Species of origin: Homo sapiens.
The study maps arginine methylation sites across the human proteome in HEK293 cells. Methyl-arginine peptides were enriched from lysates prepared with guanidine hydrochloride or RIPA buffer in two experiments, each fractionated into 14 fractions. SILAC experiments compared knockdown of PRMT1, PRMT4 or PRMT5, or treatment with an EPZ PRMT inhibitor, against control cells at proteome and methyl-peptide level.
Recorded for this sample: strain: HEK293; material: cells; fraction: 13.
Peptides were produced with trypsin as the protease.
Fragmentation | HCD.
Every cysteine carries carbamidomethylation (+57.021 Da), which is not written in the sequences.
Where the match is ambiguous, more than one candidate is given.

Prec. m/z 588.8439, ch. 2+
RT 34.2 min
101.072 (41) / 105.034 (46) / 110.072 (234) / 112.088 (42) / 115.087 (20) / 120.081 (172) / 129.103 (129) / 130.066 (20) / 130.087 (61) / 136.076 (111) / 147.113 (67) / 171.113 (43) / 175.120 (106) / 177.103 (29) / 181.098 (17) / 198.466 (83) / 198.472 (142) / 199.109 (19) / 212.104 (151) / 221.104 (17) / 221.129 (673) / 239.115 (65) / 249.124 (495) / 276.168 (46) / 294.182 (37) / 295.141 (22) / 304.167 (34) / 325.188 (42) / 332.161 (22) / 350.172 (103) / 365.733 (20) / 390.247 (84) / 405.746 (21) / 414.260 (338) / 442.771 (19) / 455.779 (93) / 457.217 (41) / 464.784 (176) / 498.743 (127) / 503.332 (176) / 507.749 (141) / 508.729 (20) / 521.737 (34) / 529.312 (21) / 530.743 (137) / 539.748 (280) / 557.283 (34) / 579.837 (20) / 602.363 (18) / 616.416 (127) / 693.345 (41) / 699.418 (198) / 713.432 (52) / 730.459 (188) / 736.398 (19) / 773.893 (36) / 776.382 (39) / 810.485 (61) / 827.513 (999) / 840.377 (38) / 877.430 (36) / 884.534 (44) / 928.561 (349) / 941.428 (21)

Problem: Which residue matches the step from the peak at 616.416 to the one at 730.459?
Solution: The difference is 114.043, which corresponds to asparagine (N), residue mass 114.043.

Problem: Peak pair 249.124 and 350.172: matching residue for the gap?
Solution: The interval measures 101.048 and matches threonine (T), residue mass 101.048.

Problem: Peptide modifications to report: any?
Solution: Modifications to report: none.

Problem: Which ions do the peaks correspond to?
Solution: {"112.088": "imm R-NH3", "120.081": "imm F", "129.103": "y1-H2O", "130.087": "y1-NH3", "147.113": "y1", "171.113": "internal-TP-CO", "181.098": "internal-TP-H2O", "199.109": "internal-TP", "212.104": "internal-PN", "221.129": "a2", "249.124": "b2", "325.188": "internal-PNI", "332.161": "b3-H2O", "350.172": "b3", "365.733": "y6++", "390.247": "y3", "405.746": "y7-NH3++", "414.260": "y7++", "455.779": "y8-H2O++", "464.784": "y8++", "503.332": "y4", "529.312": "y9-H2O++", "579.837": "p-H2O++", "616.416": "y5", "713.432": "y6-NH3", "730.459": "y6", "810.485": "y7-NH3", "827.513": "y7", "928.561": "y8"}

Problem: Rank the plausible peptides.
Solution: TFTPNIISRK
Posterior probability: 99%

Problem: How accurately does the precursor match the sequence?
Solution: Against the calculated m/z of 588.8404, the error is +5.9 ppm.